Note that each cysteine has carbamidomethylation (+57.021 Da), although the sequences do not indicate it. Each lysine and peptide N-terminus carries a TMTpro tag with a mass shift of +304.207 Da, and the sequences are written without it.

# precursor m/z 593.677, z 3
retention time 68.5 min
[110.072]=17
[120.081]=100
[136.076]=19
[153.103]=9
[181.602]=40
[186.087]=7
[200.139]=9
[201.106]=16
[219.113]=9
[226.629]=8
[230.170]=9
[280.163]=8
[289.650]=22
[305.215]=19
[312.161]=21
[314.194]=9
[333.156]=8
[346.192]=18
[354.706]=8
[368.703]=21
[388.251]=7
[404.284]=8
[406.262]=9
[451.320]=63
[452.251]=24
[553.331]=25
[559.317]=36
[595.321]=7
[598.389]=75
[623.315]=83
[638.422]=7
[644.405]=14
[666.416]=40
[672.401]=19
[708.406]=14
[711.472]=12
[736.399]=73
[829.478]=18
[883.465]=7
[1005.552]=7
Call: M(ox)GNIFANLFK (very high, 99%)
Chemical formula: C70[13C]14H133N15[15N]4O20S | Calculated mass: 1778.0046 Da | Intensity explained: 60% | Protein's organism: Mus musculus | Residues whose order the peaks leave open: G2-N3, A6-N7
Peak annotations:
[110.072]=17 "unassigned"
[120.081]=100 "Imm-F"
[136.076]=19 "unassigned"
[153.103]=9 "unassigned"
[181.602]=40 "unassigned"
[186.087]=7 "internal-AN"
[200.139]=9 "unassigned"
[201.106]=16 "unassigned"
[219.113]=9 "internal-FA"
[226.629]=8 "unassigned"
[230.170]=9 "unassigned"
[280.163]=8 "unassigned"
[289.650]=22 "unassigned"
[305.215]=19 "tag ion"
[312.161]=21 "unassigned"
[314.194]=9 "unassigned"
[333.156]=8 "internal-FAN"
[346.192]=18 "unassigned"
[354.706]=8 "unassigned"
[368.703]=21 "unassigned"
[388.251]=7 "unassigned"
[404.284]=8 "unassigned"
[406.262]=9 "unassigned"
[451.320]=63 "y(1)"
[452.251]=24 "b(1)"
[553.331]=25 "unassigned"
[559.317]=36 "b(3)-64"
[595.321]=7 "a(3)"
[598.389]=75 "y(2)"
[623.315]=83 "b(3)"
[638.422]=7 "unassigned"
[644.405]=14 "unassigned"
[666.416]=40 "unassigned"
[672.401]=19 "b(4)-64"
[708.406]=14 "a(4)"
[711.472]=12 "y(3)"
[736.399]=73 "b(4)"
[829.478]=18 "unassigned"
[883.465]=7 "b(5)"
[1005.552]=7 "unassigned"

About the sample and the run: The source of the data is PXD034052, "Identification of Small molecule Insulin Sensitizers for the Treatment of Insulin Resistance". Derived from Mus musculus. The study develops a luminescence-based high-throughput assay for GLUT4 translocation and identifies a small-molecule insulin sensitizer that acts through Unc119 proteins, independently of PPAR. Proteomics samples were TMTpro 16-plex labelled, pooled and fractionated, so each run holds a mix of conditions. The peptides come from proteins digested with trypsin. These are HCD spectra acquired on Orbitrap Eclipse.